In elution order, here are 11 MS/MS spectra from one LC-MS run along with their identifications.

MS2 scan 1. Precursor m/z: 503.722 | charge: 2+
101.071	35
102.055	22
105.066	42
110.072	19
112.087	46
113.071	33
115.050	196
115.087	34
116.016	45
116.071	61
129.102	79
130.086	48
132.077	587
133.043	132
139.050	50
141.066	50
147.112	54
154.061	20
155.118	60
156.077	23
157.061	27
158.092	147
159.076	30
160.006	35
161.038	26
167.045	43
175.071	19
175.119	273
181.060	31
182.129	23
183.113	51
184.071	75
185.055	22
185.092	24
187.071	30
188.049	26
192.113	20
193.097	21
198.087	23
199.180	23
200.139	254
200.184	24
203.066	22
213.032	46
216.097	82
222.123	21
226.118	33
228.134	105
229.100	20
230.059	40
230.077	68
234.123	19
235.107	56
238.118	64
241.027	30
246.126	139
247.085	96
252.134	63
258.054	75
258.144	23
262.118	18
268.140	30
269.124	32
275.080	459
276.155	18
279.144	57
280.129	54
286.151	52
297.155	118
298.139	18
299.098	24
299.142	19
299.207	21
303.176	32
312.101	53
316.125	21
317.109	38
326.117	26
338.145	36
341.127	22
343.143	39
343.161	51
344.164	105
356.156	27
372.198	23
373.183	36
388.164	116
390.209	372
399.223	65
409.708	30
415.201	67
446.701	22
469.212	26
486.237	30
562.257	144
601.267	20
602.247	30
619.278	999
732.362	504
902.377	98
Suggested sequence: NC[+57.0215]IGGDSQR - 99%
PTMs: carbamidomethylation on C2
Peak assignments:
* 175.119 = y1
* 303.176 = y2
* 390.209 = y3
* 562.257 = y5
* 619.278 = y6
* 732.362 = y7
* 446.701 = y8 2+
* 275.080 = b2
* 388.164 = b3
* 158.092 = y1-NH3
* 286.151 = y2-NH3
* 372.198 = y3-H2O
* 373.183 = y3-NH3
* 601.267 = y6-H2O
* 602.247 = y6-NH3
* 258.054 = b2-NH3
* 247.085 = a2
* 115.050 = int. GG
* 175.071 = int. DS-CO
* 185.055 = int. DS-H2O
* 198.087 = int. SQ-H2O
* 203.066 = int. DS
* 216.097 = int. SQ
* 228.134 = int. IGG
* 230.077 = int. GGD
* 317.109 = int. GGDS
* 343.161 = int. IGGD
* 101.071 = imm Q
* 112.087 = imm R-NH3
* 133.043 = imm C(cam)

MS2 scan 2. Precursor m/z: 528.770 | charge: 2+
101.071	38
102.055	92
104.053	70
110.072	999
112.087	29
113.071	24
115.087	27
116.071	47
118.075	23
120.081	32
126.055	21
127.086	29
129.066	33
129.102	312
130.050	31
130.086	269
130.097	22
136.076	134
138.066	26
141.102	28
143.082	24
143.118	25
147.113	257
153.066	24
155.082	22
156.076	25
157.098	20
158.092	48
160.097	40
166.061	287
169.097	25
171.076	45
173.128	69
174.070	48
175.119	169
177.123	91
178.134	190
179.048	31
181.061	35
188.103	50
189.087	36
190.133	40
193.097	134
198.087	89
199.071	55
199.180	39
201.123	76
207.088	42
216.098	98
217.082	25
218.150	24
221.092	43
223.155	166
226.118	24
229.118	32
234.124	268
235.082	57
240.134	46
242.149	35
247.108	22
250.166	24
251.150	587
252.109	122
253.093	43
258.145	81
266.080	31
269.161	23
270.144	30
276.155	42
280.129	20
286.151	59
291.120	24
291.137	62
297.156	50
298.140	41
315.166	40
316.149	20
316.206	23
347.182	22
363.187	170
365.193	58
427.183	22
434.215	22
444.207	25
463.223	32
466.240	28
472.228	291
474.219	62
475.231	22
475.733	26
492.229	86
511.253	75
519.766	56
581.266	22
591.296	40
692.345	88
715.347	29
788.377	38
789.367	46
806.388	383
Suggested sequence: LHNTVESEK - 99%
PTMs: none | Organism: Brugia malayi
Peak assignments:
* 147.113 = y1
* 276.155 = y2
* 363.187 = y3
* 492.229 = y4
* 591.296 = y5
* 692.345 = y6
* 806.388 = y7
* 472.228 = y8 2+
* 251.150 = b2
* 365.193 = b3
* 466.240 = b4
* 129.102 = y1-H2O
* 130.086 = y1-NH3
* 258.145 = y2-H2O
* 474.219 = y4-H2O
* 788.377 = y7-H2O
* 789.367 = y7-NH3
* 463.223 = y8-H2O 2+
* 347.182 = b3-H2O
* 223.155 = a2
* 519.766 = p-H2O 2+
* 173.128 = int. TV-CO
* 188.103 = int. NT-CO
* 189.087 = int. ES-CO
* 198.087 = int. NT-H2O
* 199.071 = int. ES-H2O
* 201.123 = int. TV
* 216.098 = int. NT
* 217.082 = int. ES
* 229.118 = int. VE
* 252.109 = int. HN
* 297.156 = int. NTV-H2O
* 298.140 = int. VES-H2O
* 315.166 = int. NTV
* 316.149 = int. VES
* 444.207 = int. NTVE
* 102.055 = imm E
* 110.072 = imm H

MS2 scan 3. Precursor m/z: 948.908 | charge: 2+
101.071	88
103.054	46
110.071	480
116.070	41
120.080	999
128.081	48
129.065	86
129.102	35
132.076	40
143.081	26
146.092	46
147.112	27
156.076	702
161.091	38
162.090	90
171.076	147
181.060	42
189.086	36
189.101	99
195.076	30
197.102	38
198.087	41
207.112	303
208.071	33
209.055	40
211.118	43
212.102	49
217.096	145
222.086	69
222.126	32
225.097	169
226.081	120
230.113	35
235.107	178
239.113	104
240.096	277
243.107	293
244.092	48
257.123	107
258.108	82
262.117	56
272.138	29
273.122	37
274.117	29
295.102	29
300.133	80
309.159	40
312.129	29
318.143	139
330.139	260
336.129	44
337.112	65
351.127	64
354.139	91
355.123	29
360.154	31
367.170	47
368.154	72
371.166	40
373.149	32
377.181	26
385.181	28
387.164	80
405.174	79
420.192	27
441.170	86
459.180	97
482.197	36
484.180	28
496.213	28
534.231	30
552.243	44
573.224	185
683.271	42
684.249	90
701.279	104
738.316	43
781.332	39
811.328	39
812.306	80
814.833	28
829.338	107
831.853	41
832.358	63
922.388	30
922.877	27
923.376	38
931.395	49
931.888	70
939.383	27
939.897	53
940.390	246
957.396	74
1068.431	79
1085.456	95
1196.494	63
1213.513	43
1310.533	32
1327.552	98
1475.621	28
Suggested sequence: FSTSFNQQQQQNESSH - 99%
PTMs: none
Peak assignments:
* 156.076 = y1
* 243.107 = y2
* 330.139 = y3
* 459.180 = y4
* 573.224 = y5
* 701.279 = y6
* 829.338 = y7
* 957.396 = y8
* 1085.456 = y9
* 1213.513 = y10
* 1327.552 = y11
* 781.332 = y13 2+
* 831.853 = y14 2+
* 235.107 = b2
* 225.097 = y2-H2O
* 312.129 = y3-H2O
* 441.170 = y4-H2O
* 683.271 = y6-H2O
* 684.249 = y6-NH3
* 811.328 = y7-H2O
* 812.306 = y7-NH3
* 939.383 = y8-H2O
* 1068.431 = y9-NH3
* 534.231 = y9-H2O 2+
* 1196.494 = y10-NH3
* 1310.533 = y11-NH3
* 217.096 = b2-H2O
* 318.143 = b3-H2O
* 405.174 = b4-H2O
* 552.243 = b5-H2O
* 923.376 = b8-NH3
* 207.112 = a2
* 939.897 = p-H2O 2+
* 940.390 = p-NH3 2+
* 161.091 = int. ST-CO
* 171.076 = int. ST-H2O
* 189.086 = int. ST
* 226.081 = int. NE-H2O
* 244.092 = int. NE
* 257.123 = int. QQ
* 262.117 = int. FN
* 371.166 = int. NQQ
* 385.181 = int. QQQ
* 101.071 = imm Q
* 110.071 = imm H
* 120.080 = imm F
* 832.358 = y14 2+ 13C

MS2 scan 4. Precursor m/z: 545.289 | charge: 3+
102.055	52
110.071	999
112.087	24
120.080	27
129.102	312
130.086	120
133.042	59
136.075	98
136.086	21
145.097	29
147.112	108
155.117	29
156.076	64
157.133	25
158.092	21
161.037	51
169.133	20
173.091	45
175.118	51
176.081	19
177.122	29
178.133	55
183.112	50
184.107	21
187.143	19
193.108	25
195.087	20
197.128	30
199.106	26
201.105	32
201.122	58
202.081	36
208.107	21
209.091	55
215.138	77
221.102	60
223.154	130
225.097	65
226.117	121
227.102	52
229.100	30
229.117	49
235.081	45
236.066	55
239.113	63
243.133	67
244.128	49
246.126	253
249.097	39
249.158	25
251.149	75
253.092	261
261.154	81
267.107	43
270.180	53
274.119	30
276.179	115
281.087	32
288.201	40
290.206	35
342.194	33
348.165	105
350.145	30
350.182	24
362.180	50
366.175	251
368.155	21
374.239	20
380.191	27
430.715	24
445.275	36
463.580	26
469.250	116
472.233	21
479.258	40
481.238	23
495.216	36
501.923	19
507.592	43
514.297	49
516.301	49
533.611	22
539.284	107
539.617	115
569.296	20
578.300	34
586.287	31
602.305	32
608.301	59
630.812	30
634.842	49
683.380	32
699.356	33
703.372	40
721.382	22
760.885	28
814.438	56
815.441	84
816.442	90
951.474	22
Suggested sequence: IDHIELTEHTALNK - 99%
PTMs: none
Peak assignments:
* 147.112 = y1
* 261.154 = y2
* 374.239 = y3
* 445.275 = y4
* 683.380 = y6
* 342.194 = y6 2+
* 578.300 = y10 2+
* 634.842 = y11 2+
* 703.372 = y12 2+
* 469.250 = y12 3+
* 760.885 = y13 2+
* 507.592 = y13 3+
* 229.117 = b2
* 366.175 = b3
* 479.258 = b4
* 608.301 = b5
* 721.382 = b6
* 951.474 = b8
* 630.812 = b11 2+
* 129.102 = y1-H2O
* 130.086 = y1-NH3
* 244.128 = y2-NH3
* 569.296 = y10-H2O 2+
* 348.165 = b3-H2O
* 586.287 = b10-H2O 2+
* 201.122 = a2
* 539.284 = p-H2O 3+
* 350.145 = int. TEH-H2O
* 362.180 = int. HIE-H2O
* 368.155 = int. TEH
* 380.191 = int. HIE
* 481.238 = int. LTEH
* 495.216 = int. DHIE
* 102.055 = imm E
* 110.071 = imm H
* 539.617 = p-H2O 3+ 13C

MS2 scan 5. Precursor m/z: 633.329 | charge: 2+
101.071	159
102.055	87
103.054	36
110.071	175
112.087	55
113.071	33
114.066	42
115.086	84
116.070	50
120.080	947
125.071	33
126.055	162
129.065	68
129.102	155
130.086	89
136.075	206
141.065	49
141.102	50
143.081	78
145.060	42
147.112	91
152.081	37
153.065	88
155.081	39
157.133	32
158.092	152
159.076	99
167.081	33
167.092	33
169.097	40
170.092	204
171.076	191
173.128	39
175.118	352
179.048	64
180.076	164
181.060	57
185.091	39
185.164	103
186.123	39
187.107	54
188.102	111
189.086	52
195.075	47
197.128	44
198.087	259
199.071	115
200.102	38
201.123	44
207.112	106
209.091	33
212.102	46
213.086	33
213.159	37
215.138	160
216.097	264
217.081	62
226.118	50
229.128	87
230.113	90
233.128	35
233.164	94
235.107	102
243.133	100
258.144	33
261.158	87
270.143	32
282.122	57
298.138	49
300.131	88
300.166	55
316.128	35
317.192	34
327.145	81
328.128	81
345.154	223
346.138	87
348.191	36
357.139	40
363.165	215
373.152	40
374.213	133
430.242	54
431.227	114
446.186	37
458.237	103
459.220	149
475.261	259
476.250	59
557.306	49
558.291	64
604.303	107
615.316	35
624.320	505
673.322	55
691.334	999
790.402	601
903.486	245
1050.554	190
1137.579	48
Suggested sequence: QSFLVSETGAAR - 99%
PTMs: none | Organism: Brugia malayi
Peak assignments:
* 175.118 = y1
* 317.192 = y3
* 374.213 = y4
* 475.261 = y5
* 604.303 = y6
* 691.334 = y7
* 790.402 = y8
* 903.486 = y9
* 1050.554 = y10
* 1137.579 = y11
* 216.097 = b2
* 363.165 = b3
* 476.250 = b4
* 158.092 = y1-NH3
* 229.128 = y2-NH3
* 300.166 = y3-NH3
* 673.322 = y7-H2O
* 198.087 = b2-H2O
* 199.071 = b2-NH3
* 345.154 = b3-H2O
* 346.138 = b3-NH3
* 458.237 = b4-H2O
* 459.220 = b4-NH3
* 557.306 = b5-H2O
* 558.291 = b5-NH3
* 101.071 = a1
* 188.102 = a2
* 624.320 = p-H2O 2+
* 115.086 = int. AA-CO
* 129.065 = int. GA
* 141.065 = int. TG-H2O
* 143.081 = int. AA
* 159.076 = int. TG
* 169.097 = int. VS-H2O
* 185.164 = int. LV-CO
* 187.107 = int. VS
* 189.086 = int. SE-CO
* 200.102 = int. GAA
* 207.112 = int. SF-CO
* 212.102 = int. TGA-H2O
* 213.159 = int. LV
* 217.081 = int. SE
* 230.113 = int. TGA
* 233.164 = int. FL-CO
* 235.107 = int. SF
* 261.158 = int. FL
* 348.191 = int. SFL
* 102.055 = imm E
* 112.087 = imm R-NH3
* 120.080 = imm F

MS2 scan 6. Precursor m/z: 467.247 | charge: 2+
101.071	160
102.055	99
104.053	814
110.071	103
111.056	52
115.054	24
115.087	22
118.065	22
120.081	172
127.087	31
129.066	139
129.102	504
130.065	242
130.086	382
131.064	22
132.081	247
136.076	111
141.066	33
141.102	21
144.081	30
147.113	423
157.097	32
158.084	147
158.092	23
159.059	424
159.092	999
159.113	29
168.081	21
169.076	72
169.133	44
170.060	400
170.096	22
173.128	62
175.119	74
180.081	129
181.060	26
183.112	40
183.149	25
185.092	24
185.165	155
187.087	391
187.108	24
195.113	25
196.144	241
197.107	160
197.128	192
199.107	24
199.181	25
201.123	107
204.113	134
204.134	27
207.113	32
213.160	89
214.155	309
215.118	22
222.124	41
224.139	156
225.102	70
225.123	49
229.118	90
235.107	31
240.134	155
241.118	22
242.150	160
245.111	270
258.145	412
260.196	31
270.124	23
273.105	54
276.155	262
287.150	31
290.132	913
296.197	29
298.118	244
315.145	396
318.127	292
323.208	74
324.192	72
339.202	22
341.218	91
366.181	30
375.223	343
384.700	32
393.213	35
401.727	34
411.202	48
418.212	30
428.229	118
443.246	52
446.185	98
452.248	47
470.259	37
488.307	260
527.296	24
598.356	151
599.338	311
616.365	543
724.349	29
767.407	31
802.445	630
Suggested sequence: MWQIVEK - 99%
PTMs: none | Organism: Brugia malayi
Peak assignments:
* 147.113 = y1
* 276.155 = y2
* 375.223 = y3
* 488.307 = y4
* 616.365 = y5
* 802.445 = y6
* 401.727 = y6 2+
* 318.127 = b2
* 446.185 = b3
* 129.102 = y1-H2O
* 130.086 = y1-NH3
* 258.145 = y2-H2O
* 598.356 = y5-H2O
* 599.338 = y5-NH3
* 393.213 = y6-NH3 2+
* 290.132 = a2
* 185.165 = int. IV-CO
* 201.123 = int. VE-CO
* 213.160 = int. IV
* 214.155 = int. QI-CO
* 229.118 = int. VE
* 242.150 = int. QI
* 287.150 = int. WQ-CO
* 315.145 = int. WQ
* 341.218 = int. QIV
* 428.229 = int. WQI
* 470.259 = int. QIVE
* 527.296 = int. WQIV
* 101.071 = imm Q
* 102.055 = imm E
* 104.053 = imm M
* 159.092 = imm W

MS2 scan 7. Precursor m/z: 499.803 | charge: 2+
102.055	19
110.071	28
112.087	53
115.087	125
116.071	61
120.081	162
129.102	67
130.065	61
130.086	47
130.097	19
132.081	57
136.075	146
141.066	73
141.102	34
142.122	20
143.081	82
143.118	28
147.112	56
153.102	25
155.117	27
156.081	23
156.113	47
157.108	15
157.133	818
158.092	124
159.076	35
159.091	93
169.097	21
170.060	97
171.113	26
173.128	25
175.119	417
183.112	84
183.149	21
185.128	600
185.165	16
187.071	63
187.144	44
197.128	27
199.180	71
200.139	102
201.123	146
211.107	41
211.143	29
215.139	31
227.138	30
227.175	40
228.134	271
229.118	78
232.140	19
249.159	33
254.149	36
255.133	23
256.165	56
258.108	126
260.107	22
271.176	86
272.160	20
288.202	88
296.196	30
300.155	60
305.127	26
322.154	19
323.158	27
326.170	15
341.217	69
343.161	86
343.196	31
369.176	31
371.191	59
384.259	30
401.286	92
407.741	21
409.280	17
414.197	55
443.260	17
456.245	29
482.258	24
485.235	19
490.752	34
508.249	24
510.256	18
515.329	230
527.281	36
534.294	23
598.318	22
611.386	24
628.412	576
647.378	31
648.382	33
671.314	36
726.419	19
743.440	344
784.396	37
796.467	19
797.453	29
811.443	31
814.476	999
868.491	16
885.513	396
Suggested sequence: LAADLNLLR - 99%
PTMs: none
Peak assignments:
* 175.119 = y1
* 288.202 = y2
* 401.286 = y3
* 515.329 = y4
* 628.412 = y5
* 743.440 = y6
* 814.476 = y7
* 407.741 = y7 2+
* 885.513 = y8
* 443.260 = y8 2+
* 185.128 = b2
* 256.165 = b3
* 371.191 = b4
* 598.318 = b6
* 157.108 = y1-H2O
* 158.092 = y1-NH3
* 271.176 = y2-NH3
* 384.259 = y3-NH3
* 611.386 = y5-NH3
* 726.419 = y6-NH3
* 796.467 = y7-H2O
* 797.453 = y7-NH3
* 868.491 = y8-NH3
* 157.133 = a2
* 343.196 = a4
* 115.087 = int. AA-CO
* 143.081 = int. AA
* 159.076 = int. AD-CO
* 187.071 = int. AD
* 199.180 = int. LL-CO
* 200.139 = int. LN-CO
* 201.123 = int. DL-CO
* 227.175 = int. LL
* 228.134 = int. LN
* 229.118 = int. DL
* 258.108 = int. AAD
* 300.155 = int. ADL
* 341.217 = int. LNL
* 343.161 = int. DLN
* 414.197 = int. ADLN
* 456.245 = int. DLNL
* 112.087 = imm R-NH3

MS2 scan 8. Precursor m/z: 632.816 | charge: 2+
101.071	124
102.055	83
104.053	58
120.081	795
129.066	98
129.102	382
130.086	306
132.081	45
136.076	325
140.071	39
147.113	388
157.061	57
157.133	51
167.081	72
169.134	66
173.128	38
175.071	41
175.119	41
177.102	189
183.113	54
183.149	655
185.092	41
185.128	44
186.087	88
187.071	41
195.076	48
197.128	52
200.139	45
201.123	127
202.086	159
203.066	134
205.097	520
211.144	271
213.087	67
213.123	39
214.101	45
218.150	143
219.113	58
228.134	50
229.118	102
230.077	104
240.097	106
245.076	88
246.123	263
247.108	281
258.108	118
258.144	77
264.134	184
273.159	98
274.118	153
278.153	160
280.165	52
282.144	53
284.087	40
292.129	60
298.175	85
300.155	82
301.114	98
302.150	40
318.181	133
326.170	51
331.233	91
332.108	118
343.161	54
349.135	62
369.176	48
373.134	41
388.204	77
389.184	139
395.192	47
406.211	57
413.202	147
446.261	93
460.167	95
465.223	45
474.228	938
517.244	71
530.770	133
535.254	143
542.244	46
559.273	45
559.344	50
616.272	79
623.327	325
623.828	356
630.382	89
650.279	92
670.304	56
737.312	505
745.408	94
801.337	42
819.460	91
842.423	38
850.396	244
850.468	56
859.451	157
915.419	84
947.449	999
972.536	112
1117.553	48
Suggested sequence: FGLPLSDEQMK - 99%
PTMs: none | Organism: Brugia malayi
Peak assignments:
* 147.113 = y1
* 278.153 = y2
* 406.211 = y3
* 535.254 = y4
* 650.279 = y5
* 737.312 = y6
* 850.396 = y7
* 947.449 = y8
* 474.228 = y8 2+
* 530.770 = y9 2+
* 1117.553 = y10
* 205.097 = b2
* 318.181 = b3
* 129.102 = y1-H2O
* 130.086 = y1-NH3
* 389.184 = y3-NH3
* 517.244 = y4-H2O
* 465.223 = y8-H2O 2+
* 177.102 = a2
* 173.128 = int. LS-CO
* 175.071 = int. SD-CO
* 183.113 = int. LS-H2O
* 183.149 = int. LP-CO
* 201.123 = int. LS
* 203.066 = int. SD
* 211.144 = int. LP
* 240.097 = int. EQ-H2O
* 245.076 = int. DE
* 258.108 = int. EQ
* 280.165 = int. PLS-H2O
* 298.175 = int. PLS
* 332.108 = int. SDE
* 373.134 = int. DEQ
* 413.202 = int. PLSD
* 460.167 = int. SDEQ
* 542.244 = int. PLSDE
* 670.304 = int. PLSDEQ
* 101.071 = imm Q
* 102.055 = imm E
* 104.053 = imm M
* 120.081 = imm F
Probable second peptide in the scan: QYLNDALDLAK (2+), giving y2 218.150, b2 292.129, y3 331.233, y4 446.261, y5 559.344, y6 630.382, y7 745.408, y8 859.451, y9 972.536

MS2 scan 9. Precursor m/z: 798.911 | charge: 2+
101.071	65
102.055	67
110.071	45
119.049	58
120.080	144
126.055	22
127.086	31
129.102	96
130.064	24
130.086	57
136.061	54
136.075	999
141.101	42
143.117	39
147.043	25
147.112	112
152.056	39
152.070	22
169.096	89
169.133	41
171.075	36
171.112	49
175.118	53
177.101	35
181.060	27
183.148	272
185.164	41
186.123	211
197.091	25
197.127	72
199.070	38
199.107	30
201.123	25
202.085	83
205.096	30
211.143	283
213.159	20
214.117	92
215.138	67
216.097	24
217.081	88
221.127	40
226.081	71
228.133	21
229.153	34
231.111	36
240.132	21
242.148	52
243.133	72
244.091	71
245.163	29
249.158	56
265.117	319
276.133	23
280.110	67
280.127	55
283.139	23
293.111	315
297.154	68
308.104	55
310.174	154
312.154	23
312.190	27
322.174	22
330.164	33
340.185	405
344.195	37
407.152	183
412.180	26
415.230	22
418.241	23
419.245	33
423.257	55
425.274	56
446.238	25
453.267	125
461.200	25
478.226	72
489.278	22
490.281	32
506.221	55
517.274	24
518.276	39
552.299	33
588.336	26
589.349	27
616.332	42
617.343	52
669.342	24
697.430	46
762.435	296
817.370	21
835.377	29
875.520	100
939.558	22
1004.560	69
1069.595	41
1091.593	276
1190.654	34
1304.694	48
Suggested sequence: YENVSEIPLEIYK - 99%
PTMs: none | Organism: Brugia malayi
Peak assignments:
* 147.112 = y1
* 310.174 = y2
* 423.257 = y3
* 552.299 = y4
* 762.435 = y6
* 875.520 = y7
* 1004.560 = y8
* 1091.593 = y9
* 1190.654 = y10
* 1304.694 = y11
* 293.111 = b2
* 407.152 = b3
* 506.221 = b4
* 835.377 = b7
* 129.102 = y1-H2O
* 130.086 = y1-NH3
* 817.370 = b7-H2O
* 265.117 = a2
* 478.226 = a4
* 183.148 = int. IP-CO
* 186.123 = int. NV-CO
* 199.070 = int. SE-H2O
* 211.143 = int. IP
* 214.117 = int. NV
* 215.138 = int. EI-CO
* 216.097 = int. EN-CO
* 217.081 = int. SE
* 226.081 = int. EN-H2O
* 243.133 = int. EI
* 244.091 = int. EN
* 312.154 = int. SEI-H2O
* 322.174 = int. EIP-H2O
* 330.164 = int. SEI
* 340.185 = int. EIP
* 453.267 = int. EIPL
* 616.332 = int. PLEIY
* 102.055 = imm E
* 136.075 = imm Y

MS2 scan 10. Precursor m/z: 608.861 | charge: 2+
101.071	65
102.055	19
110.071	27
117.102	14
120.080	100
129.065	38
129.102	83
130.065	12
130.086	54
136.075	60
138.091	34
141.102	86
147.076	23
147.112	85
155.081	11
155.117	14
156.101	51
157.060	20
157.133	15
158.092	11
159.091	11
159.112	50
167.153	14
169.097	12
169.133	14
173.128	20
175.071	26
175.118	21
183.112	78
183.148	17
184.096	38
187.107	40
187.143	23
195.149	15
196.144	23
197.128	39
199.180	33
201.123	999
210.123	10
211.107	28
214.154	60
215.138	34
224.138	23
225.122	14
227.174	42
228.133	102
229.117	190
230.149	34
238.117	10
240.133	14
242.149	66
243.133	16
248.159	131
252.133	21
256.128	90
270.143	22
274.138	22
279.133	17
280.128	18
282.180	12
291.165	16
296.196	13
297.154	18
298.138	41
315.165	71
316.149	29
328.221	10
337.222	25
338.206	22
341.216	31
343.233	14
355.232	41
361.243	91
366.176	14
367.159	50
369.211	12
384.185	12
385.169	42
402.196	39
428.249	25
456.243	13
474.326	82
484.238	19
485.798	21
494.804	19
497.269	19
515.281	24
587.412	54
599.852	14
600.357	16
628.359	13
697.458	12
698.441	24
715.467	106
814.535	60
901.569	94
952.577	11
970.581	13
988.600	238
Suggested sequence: DLSSVQILLTK - 99%
PTMs: none | Organism: Brugia malayi
Peak assignments:
* 147.112 = y1
* 248.159 = y2
* 361.243 = y3
* 474.326 = y4
* 587.412 = y5
* 715.467 = y6
* 814.535 = y7
* 901.569 = y8
* 988.600 = y9
* 494.804 = y9 2+
* 229.117 = b2
* 316.149 = b3
* 129.102 = y1-H2O
* 130.086 = y1-NH3
* 230.149 = y2-H2O
* 343.233 = y3-H2O
* 697.458 = y6-H2O
* 698.441 = y6-NH3
* 970.581 = y9-H2O
* 485.798 = y9-H2O 2+
* 211.107 = b2-H2O
* 298.138 = b3-H2O
* 385.169 = b4-H2O
* 484.238 = b5-H2O
* 201.123 = a2
* 599.852 = p-H2O 2+
* 147.076 = int. SS-CO
* 157.060 = int. SS-H2O
* 159.112 = int. SV-CO
* 169.097 = int. SV-H2O
* 175.071 = int. SS
* 187.107 = int. SV
* 187.143 = int. LT-CO
* 197.128 = int. LT-H2O
* 199.180 = int. IL-CO
* 214.154 = int. QI-CO
* 215.138 = int. LT
* 227.174 = int. IL
* 228.133 = int. VQ
* 242.149 = int. QI
* 256.128 = int. SSV-H2O
* 274.138 = int. SSV
* 297.154 = int. SVQ-H2O
* 315.165 = int. SVQ
* 328.221 = int. LLT
* 341.216 = int. VQI
* 355.232 = int. QIL
* 402.196 = int. SSVQ
* 428.249 = int. SVQI
* 101.071 = imm Q
* 600.357 = p-H2O 2+ 13C

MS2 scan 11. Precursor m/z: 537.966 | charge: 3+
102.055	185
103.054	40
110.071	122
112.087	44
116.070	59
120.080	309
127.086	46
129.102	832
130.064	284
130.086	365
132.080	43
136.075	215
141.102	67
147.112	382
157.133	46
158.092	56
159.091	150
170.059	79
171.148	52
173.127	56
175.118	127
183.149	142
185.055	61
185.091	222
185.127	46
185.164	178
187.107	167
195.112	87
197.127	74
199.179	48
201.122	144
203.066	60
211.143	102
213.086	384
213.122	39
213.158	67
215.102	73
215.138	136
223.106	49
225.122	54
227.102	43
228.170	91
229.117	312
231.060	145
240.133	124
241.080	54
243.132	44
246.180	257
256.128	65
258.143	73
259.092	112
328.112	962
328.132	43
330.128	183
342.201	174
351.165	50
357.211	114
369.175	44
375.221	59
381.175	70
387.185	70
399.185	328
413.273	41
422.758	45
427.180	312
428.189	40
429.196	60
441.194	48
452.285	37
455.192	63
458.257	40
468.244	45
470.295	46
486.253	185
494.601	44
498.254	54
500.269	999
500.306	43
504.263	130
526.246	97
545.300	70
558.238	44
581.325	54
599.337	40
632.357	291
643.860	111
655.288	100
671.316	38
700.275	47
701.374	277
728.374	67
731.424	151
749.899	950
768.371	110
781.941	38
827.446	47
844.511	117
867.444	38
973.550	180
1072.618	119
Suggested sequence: IPDDVVELVKEEVK - 99%
PTMs: none | Organism: Brugia malayi
Peak assignments:
* 147.112 = y1
* 246.180 = y2
* 375.221 = y3
* 504.263 = y4
* 632.357 = y5
* 731.424 = y6
* 844.511 = y7
* 422.758 = y7 2+
* 973.550 = y8
* 1072.618 = y9
* 643.860 = y11 2+
* 701.374 = y12 2+
* 749.899 = y13 2+
* 500.269 = y13 3+
* 211.143 = b2
* 441.194 = b4
* 768.371 = b7
* 129.102 = y1-H2O
* 130.086 = y1-NH3
* 228.170 = y2-H2O
* 357.211 = y3-H2O
* 486.253 = y4-H2O
* 183.149 = a2
* 328.112 = int. PDD
* 330.128 = int. DDV
* 342.201 = int. VEL
* 369.175 = int. KEE-H2O
* 387.185 = int. KEE
* 427.180 = int. PDDV
* 429.196 = int. DDVV
* 470.295 = int. ELVK
* 526.246 = int. PDDVV
* 655.288 = int. PDDVVE
* 102.055 = imm E

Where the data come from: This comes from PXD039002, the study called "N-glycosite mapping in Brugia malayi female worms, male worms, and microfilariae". Sample from Brugia malayi. Conditions of this sample: material: microfilariae; time: microfilariae; treatment: PNGase F deglycosylation in 18O water; extract: total tryptic peptides (no enrichment). Cleaved with trypsin. Acquisition details: instrument Q Exactive, fragmentation HCD.